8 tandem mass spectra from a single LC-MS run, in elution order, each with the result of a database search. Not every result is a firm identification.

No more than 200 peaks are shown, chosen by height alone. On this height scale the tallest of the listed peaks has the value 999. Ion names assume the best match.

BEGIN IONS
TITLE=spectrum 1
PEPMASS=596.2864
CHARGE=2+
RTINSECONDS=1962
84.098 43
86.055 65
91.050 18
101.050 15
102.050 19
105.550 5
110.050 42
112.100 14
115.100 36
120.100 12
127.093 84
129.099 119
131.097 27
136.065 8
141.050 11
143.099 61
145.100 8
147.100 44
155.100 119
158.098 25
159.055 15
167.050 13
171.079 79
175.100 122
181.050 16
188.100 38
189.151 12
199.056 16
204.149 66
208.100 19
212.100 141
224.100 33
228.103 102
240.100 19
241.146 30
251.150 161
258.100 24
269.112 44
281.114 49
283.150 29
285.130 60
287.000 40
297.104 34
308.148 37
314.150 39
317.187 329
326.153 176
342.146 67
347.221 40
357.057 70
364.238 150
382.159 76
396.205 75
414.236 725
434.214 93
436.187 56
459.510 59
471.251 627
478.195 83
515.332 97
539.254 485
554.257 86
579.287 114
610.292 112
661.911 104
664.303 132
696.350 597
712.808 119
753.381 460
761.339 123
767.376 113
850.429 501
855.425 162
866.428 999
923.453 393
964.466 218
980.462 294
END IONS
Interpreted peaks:
  317.187 y3
  414.236 y4
  471.251 y5
  696.350 y7
  753.381 y8
  866.428 y9
  923.453 y10
  980.462 y11
  539.254 y12^2+
  212.100 b3
  478.195 b7-H2O
Interpretation: GGPGGP(ox)GPQGPP(ox)GK
Posterior probability: 70%

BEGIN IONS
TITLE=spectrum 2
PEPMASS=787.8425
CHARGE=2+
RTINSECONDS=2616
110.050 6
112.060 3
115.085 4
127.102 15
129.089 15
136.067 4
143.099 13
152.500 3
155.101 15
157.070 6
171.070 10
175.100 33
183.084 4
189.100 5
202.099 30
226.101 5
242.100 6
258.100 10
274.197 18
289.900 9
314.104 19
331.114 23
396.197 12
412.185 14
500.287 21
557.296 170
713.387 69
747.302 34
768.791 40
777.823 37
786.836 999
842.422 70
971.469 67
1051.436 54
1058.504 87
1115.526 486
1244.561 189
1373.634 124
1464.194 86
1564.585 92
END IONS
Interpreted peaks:
  500.287 y4
  557.296 y5
  713.387 y6
  842.422 y7
  971.469 y8
  1058.504 y9
  1115.526 y10
  1244.561 y11
  1373.634 y12
Interpretation: SNEEGSEEK(fo)GPEVR
Posterior probability: 90%

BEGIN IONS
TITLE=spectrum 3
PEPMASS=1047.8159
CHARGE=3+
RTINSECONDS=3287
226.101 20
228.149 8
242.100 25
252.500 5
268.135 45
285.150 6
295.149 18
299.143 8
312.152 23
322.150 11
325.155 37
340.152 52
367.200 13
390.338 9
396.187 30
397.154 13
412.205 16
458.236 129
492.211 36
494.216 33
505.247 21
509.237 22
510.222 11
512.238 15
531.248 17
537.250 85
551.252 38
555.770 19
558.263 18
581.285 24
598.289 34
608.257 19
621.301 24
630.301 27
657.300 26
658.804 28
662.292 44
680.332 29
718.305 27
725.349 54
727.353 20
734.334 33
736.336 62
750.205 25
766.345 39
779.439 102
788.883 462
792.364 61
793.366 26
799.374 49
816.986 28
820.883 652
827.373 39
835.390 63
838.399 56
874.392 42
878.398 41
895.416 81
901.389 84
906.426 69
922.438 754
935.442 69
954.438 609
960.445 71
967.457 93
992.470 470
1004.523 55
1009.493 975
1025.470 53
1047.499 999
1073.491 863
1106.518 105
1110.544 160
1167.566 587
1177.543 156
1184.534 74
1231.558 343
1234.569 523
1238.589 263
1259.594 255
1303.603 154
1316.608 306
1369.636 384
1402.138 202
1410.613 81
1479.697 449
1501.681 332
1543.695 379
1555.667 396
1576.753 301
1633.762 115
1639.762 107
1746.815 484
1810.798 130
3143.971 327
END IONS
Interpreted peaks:
  458.236 y4
  662.292 y6
  960.445 y9
  1073.491 y10
  537.250 y10^2+
  1231.558 y12
  1543.695 y16
  820.883 y17^2+
  954.438 y20^2+
  1316.608 y29^2+
  340.152 b5
  510.222 b7
  1106.518 b14
  1177.543 b15
  1234.569 b16
  1501.681 b19
  598.289 y6-CH4SO
  1009.493 y10-CH4SO
  505.247 y10-CH4SO^2+
  1110.544 y11-CH4SO
  1167.566 y12-CH4SO
  1238.589 y13-CH4SO
  1479.697 y16-CH4SO
  1576.753 y17-CH4SO
  788.883 y17-CH4SO^2+
  922.438 y20-CH4SO^2+
  322.150 b5-H2O
  492.211 b7-H2O
  718.305 b9-H2O
  509.237 b13-H2O^2+
  494.216 internal PP(ox)GPE
Interpretation: GGAGPP(ox)GPEGGKGAAGP(ox)PGPP(ox)GAAGTP(ox)GLQGM(ox)PGER
Posterior probability: 20%
Runners-up: GGAGP(ox)PGPEGGKGAAGPP(ox)GPP(ox)GAAGTP(ox)GLQGM(ox)PGER (15%)
The fragments leave the site open.

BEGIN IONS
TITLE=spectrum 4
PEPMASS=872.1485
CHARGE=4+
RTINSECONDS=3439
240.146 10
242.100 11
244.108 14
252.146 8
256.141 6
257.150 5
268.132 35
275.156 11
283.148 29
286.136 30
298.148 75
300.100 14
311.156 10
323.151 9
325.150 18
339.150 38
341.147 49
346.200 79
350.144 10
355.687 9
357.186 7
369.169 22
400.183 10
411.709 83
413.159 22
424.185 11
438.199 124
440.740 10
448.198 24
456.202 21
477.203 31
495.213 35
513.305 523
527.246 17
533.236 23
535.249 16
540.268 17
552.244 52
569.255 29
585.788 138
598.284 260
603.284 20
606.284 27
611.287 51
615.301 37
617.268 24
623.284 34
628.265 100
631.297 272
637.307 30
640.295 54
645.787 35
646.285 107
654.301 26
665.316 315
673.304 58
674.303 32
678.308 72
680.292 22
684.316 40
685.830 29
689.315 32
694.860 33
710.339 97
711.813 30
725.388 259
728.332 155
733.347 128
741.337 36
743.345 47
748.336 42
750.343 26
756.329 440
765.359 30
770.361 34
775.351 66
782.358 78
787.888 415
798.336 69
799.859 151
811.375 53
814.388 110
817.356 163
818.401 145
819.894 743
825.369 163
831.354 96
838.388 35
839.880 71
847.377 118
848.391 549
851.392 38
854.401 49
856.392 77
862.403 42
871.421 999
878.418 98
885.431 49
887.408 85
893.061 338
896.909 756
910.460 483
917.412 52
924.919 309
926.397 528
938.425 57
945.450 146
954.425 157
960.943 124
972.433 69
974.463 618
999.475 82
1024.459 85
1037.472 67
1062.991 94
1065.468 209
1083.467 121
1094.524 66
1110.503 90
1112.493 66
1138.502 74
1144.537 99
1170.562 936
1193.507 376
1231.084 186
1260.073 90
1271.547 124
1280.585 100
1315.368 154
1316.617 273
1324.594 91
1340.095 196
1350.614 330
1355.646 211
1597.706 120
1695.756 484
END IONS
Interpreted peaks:
  346.200 y4
  631.297 y7
  817.356 y9
  945.450 y10
  1170.562 y13
  585.788 y13^2+
  1355.646 y15
  799.859 y18^2+
  1695.756 y19
  848.391 y19^2+
  896.909 y20^2+
  598.284 y20^3+
  960.943 y22^2+
  1062.991 y24^2+
  1280.585 y29^2+
  756.329 b8
  926.397 b10
  1193.507 b13
  645.787 b14^2+
  847.377 b19^2+
  400.183 y9-H2O^2+
  999.475 y11-NH3
  839.880 y19-NH3^2+
  1138.502 y26-NH3^2+
  552.244 b6-H2O
  838.388 b19-H2O^2+
  887.408 b20-NH3^2+
  1597.706 b36-NH3^2+
  325.150 internal GPP(ox)G
  495.213 internal PPGADG
  535.249 internal P(ox)GPP(ox)GP
  628.265 internal P(ox)GDRGE
Interpretation: GAP(ox)GDRGEP(ox)GPP(ox)GPAGFAGPPGADGQPGAKGEP(ox)GDAGAK
Posterior probability: 35%

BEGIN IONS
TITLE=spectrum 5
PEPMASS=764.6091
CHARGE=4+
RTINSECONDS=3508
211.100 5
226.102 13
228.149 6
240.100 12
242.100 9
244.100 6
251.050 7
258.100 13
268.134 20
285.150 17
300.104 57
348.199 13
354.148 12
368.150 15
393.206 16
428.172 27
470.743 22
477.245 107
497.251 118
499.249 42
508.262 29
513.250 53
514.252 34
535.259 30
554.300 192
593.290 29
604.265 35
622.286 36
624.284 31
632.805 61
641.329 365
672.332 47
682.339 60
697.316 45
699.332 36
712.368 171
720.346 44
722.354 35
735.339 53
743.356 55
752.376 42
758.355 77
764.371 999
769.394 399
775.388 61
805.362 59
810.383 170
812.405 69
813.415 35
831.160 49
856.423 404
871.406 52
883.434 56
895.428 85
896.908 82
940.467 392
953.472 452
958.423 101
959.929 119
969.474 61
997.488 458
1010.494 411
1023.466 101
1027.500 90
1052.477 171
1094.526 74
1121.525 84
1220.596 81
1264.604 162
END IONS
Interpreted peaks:
  554.300 y6
  641.329 y7
  712.368 y8
  769.394 y9
  856.423 y10
  953.472 y11
  477.245 y11^2+
  1010.494 y12
  699.332 b7
  812.405 b8
  940.467 b9
  470.743 b9^2+
  997.488 b10
  499.249 b10^2+
  1094.526 b11
  1264.604 b13
  632.805 b13^2+
  1023.466 b21^2+
  752.376 y9-NH3
  1121.525 y13-NH3
  624.284 b6-H2O
  672.332 b14-H2O^2+
  428.172 internal P(ox)GEQ
  813.415 b8 iso1
Interpretation: GHRGFSGLQGPP(ox)GPP(ox)GSP(ox)GEQGPSGASGPAGPR
Posterior probability: 35%

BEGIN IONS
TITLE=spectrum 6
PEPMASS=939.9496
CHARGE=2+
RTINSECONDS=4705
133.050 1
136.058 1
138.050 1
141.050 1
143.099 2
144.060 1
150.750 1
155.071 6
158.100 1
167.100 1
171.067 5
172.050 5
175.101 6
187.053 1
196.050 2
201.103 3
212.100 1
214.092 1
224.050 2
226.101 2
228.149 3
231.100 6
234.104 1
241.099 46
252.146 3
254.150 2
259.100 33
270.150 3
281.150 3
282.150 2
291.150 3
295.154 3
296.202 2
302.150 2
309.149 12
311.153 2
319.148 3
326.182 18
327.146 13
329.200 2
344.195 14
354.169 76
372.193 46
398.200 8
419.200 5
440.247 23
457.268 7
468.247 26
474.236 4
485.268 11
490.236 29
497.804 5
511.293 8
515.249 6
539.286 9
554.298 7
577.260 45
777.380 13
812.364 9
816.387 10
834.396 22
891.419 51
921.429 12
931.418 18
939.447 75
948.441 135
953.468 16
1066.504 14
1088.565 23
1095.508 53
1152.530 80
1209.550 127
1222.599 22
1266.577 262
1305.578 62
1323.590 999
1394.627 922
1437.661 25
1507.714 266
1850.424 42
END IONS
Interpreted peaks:
  490.236 y6
  577.260 y7
  777.380 y9
  834.396 y10
  891.419 y11
  948.441 y12
  1095.508 y13
  1152.530 y14
  1209.550 y15
  1266.577 y16
  1323.590 y17
  1394.627 y18
  1507.714 y19
  259.100 b3
  485.268 b5
  816.387 y10-H2O
  931.418 y12-NH3
  1305.578 y17-H2O
Interpretation: (cam)-GGSLLAGGGGFGGGSLSGGGGSR
Posterior probability: 40%

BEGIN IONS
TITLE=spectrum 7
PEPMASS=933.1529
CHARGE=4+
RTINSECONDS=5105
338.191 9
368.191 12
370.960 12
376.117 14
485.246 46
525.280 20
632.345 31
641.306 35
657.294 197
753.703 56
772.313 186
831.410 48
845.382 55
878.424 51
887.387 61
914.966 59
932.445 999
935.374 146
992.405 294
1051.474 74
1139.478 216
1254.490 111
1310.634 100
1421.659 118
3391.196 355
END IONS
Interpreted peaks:
  485.246 y3
  657.294 y5
  772.313 y6
  935.374 y7
  992.405 y8
  1139.478 y9
  1254.490 y10
  1421.659 b16
Interpretation: GPQGHQGP(ox)AGPP(ox)GPPGP(ox)P(ox)GPPGVSGGGYDFGYDGDFYR
Posterior probability: 5%
Runners-up: GPQGHQGP(ox)AGPPGPP(ox)GP(ox)P(ox)GPPGVSGGGYDFGYDGDFYR (5%); GP(ox)QGHQGPAGPP(ox)GPPGP(ox)P(ox)GPPGVSGGGYDFGYDGDFYR (5%); GP(ox)QGHQGPAGPPGPP(ox)GP(ox)P(ox)GPPGVSGGGYDFGYDGDFYR (5%)
The fragments leave the site open.

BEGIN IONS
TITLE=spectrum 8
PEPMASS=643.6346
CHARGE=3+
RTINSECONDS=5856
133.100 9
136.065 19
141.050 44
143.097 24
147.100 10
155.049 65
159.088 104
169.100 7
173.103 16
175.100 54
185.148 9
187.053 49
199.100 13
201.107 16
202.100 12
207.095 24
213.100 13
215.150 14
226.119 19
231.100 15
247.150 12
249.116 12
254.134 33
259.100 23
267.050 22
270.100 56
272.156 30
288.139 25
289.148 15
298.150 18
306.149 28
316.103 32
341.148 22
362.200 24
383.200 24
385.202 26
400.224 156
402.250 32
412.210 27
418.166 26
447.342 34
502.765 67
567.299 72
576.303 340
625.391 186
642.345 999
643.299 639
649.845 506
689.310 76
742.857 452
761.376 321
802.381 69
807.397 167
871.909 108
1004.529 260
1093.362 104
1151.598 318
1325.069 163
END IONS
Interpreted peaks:
  402.250 y3
  761.376 y6
  1004.529 y8
  502.765 y8^2+
  1151.598 y9
  576.303 y9^2+
  649.845 y10^2+
  807.397 y12^2+
  871.909 y13^2+
  567.299 y9-H2O^2+
  159.088 Imm-W
Interpretation: DAEEWFFTK(me)TEELNR
Posterior probability: 90%

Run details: organism=Homo sapiens. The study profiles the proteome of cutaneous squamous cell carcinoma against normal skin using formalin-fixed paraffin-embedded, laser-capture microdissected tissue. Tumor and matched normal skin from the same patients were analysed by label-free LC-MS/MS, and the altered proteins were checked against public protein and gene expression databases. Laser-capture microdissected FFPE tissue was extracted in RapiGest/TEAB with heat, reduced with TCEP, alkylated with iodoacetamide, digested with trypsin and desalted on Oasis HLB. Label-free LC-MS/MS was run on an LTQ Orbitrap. The sample: material: skin tissue, formalin-fixed paraffin-embedded, laser-capture microdissected; clinical group: normal skin. Peptides were generated by digestion with trypsin. Measurements were performed with LTQ Orbitrap as the instrument.